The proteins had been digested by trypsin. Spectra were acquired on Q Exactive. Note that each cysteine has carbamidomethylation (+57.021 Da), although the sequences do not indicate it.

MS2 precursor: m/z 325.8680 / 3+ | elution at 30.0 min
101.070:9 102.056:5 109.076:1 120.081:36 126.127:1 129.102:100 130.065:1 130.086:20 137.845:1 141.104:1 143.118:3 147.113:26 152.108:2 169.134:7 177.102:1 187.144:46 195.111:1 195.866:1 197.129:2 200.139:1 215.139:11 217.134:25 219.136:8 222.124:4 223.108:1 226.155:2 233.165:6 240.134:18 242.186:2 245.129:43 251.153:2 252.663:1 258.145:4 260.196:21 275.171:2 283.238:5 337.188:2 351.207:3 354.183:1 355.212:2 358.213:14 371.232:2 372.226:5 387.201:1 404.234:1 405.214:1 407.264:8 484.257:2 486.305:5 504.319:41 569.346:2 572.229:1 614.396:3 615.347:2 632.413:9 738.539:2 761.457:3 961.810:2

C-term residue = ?
Lysine, symbol K.

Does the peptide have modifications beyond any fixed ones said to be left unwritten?
Negative.

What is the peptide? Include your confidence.
  TLEKPFIK, 0.99

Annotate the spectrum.
102.056 = imm(E), 120.081 = imm(F), 129.102 = y1-H2O+, 130.086 = y1-NH3+, 147.113 = y1+, 187.144 = a2+, 197.129 = b2-H2O+, 215.139 = b2+, 217.134 = internal-PF-CO, 226.155 = internal-KP, 240.134 = internal-EK-H2O, 242.186 = y2-H2O+, 245.129 = internal-PF, 252.663 = y4++, 258.145 = internal-EK, 260.196 = y2+, 358.213 = internal-PFI, 371.232 = internal-LEK, 372.226 = y6-H2O++, 407.264 = y3+, 486.305 = y4-H2O+, 504.319 = y4+, 632.413 = y5+, 761.457 = y6+

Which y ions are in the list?
y1, y2, y3, y4, y5 and y6.

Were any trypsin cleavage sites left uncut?
None present.